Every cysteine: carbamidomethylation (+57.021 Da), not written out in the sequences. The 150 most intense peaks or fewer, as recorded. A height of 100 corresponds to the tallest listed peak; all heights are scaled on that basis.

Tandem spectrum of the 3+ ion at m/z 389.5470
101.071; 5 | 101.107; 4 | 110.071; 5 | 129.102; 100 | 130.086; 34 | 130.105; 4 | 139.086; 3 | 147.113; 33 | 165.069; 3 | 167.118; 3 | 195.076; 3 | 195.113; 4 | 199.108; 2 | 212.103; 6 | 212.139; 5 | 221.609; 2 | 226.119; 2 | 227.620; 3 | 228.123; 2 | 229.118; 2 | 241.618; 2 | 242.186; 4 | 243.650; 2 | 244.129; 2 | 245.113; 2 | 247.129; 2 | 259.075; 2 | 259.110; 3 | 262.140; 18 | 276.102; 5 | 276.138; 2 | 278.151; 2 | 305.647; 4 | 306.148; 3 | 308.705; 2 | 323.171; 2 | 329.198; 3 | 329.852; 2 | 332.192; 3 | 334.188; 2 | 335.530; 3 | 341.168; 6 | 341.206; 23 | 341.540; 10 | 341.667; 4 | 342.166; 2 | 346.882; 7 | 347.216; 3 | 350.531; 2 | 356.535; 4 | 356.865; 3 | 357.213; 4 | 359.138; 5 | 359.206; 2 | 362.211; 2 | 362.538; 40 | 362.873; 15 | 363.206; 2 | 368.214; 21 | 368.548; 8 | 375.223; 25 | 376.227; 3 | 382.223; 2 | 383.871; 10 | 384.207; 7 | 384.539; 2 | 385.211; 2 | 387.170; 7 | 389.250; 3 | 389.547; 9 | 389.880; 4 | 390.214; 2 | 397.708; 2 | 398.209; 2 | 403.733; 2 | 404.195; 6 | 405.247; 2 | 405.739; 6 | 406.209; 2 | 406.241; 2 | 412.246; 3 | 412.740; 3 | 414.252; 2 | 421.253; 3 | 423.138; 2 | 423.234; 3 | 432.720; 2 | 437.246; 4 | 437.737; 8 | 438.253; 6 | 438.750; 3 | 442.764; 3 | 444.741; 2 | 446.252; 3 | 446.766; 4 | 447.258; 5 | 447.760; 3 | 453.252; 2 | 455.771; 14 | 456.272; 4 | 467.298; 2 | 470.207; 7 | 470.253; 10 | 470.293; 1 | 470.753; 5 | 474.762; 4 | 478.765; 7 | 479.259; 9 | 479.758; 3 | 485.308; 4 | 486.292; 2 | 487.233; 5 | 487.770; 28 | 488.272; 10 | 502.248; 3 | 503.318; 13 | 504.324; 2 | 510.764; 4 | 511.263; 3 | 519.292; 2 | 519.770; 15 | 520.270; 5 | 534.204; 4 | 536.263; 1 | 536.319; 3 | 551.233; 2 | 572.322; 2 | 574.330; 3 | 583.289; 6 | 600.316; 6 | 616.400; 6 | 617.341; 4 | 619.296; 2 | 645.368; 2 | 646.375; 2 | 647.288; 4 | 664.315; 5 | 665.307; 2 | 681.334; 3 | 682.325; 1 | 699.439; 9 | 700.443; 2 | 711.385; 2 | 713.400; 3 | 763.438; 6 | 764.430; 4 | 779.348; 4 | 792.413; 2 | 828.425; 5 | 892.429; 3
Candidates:
* KM[+15.9949]QM[+15.9949]LKLDK 0.99
Modified residues: oxidation on M2 and oxidation on M4; Theoretical neutral mass: 1165.6199 Da; Precursor mass error: -0.6 ppm; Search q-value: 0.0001; Order not fixed by the main ion series: none
Assignments:
ion	m/z
y1	147.113
y2	262.140
y3	375.223
y4	503.318
y5	616.400
y5^2+	308.705
y6	763.438
y6^2+	382.223
y7^2+	446.252
y8^2+	519.770
b2	276.138
b3	404.195
b4	551.233
b5	664.315
b6	792.413
b7^2+	453.252
b8^2+	510.764
y1-H2O	129.102
y1-NH3	130.086
y2-H2O	244.129
y2-NH3	245.113
y3-H2O	357.213
y4-H2O	485.308
y4-NH3	486.292
y4-NH3^2+	243.650
y6-CH4SO	699.439
y7-CH4SO^2+	414.252
y7-H2O^2+	437.246
y7-NH3^2+	437.737
y8-CH4SO^2+	487.770
b2-CH4SO	212.139
b2-NH3	259.110
b3-NH3	387.170
b4-CH4SO	487.233
b4-NH3	534.204
b5-CH4SO	600.316
b5-NH3	647.288
b7-NH3^2+	444.741
b8-NH3^2+	502.248
a1	101.107
p-CH4SO^3+	368.214
p-NH3^3+	383.871
p^3+	389.547
int. M[+15.9949]QM[+15.9949]	423.138
imm. Q	101.071
y1-H2O M+1	130.105
p-CH4SO^3+ M+1	368.548
y3 M+1	376.227
p-NH3^3+ M+1	384.207
p-NH3^3+ M+2	384.539
p^3+ M+1	389.880
p^3+ M+2	390.214
y8-CH4SO^2+ M+1	488.272
y4 M+1	504.324
b8^2+ M+1	511.263
y8^2+ M+1	520.270
y6-CH4SO M+1	700.443

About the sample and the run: Source species: Homo sapiens. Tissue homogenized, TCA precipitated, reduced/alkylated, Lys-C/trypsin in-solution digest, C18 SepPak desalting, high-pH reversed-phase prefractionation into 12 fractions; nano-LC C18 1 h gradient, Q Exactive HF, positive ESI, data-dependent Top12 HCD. Recorded for this sample: material: right atrium biopsy; clinical group: mitral valve regurgitation; fraction: 12. Proteolytic enzyme: trypsin. Fragmentation technique: HCD.